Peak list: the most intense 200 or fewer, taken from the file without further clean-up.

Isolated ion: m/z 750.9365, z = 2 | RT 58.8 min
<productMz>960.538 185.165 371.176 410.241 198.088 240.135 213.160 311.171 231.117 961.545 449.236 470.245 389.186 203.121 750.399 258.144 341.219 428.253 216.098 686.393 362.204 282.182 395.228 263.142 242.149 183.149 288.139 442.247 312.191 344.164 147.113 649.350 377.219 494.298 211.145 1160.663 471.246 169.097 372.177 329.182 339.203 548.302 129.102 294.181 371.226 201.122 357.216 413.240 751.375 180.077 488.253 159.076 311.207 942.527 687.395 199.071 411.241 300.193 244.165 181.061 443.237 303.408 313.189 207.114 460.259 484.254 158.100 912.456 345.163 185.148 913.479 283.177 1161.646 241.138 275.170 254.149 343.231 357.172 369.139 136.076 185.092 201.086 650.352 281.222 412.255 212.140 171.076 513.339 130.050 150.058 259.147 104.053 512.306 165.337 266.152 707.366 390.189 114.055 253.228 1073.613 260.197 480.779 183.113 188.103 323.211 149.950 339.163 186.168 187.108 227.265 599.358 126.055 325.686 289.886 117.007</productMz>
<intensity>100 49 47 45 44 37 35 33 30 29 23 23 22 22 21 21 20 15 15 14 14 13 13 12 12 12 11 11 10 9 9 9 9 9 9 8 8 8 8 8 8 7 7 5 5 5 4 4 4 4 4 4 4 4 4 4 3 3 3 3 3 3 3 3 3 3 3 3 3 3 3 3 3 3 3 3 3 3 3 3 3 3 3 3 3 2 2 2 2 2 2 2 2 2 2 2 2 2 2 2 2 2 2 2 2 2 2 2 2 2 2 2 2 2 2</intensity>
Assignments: 147.113 is y1; 275.170 is y3; 362.204 is y4; 449.236 is y5; 548.302 is y6; 649.350 is y7; 960.538 is y10; 480.779 is y10++; 1073.613 is y11; 1160.663 is y12; 213.160 is b2; 341.219 is b3; 428.253 is b4; 129.102 is y1-H2O; 201.122 is y2-NH3; 258.144 is y3-NH3; 942.527 is y10-H2O; 323.211 is b3-H2O; 410.241 is b4-H2O; 185.165 is a2; 198.088 is internal SGA-H2O; 216.098 is internal SGA; 294.181 is internal PIT-H2O; 311.171 is internal IQS-H2O; 312.191 is internal PIT; 329.182 is internal IQS; 413.240 is internal PITT; 512.306 is internal PITTV; 186.168 is a2 isotope; 259.147 is y3-NH3 isotope; 411.241 is b4-H2O isotope; 650.352 is y7 isotope; 961.545 is y10 isotope
Shortlist:
#1 VIQSIPITTVSSGAK (prob. 99%)
Molecular formula: C66H117N17O22 | Calculated monoisotopic mass: 1499.8559 Da | Matched intensity: 51% | Source protein: tRNA-binding domain-containing protein (AIMP1, A0ABI7ZJ97) | Location: 105-119 | Taxon: Felis catus | Measured neutral mass: 1499.858 Da | Residues whose order the peaks leave open: V1-I2, P6-T8, G13-A14

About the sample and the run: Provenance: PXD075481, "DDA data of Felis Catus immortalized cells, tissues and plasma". The sample analysed here came from Felis catus. Recorded for this sample: material: brain tissue; health: healthy. Proteolysis: trypsin. Mass spectrometer: Q Exactive HF. Fragmentation method: HCD.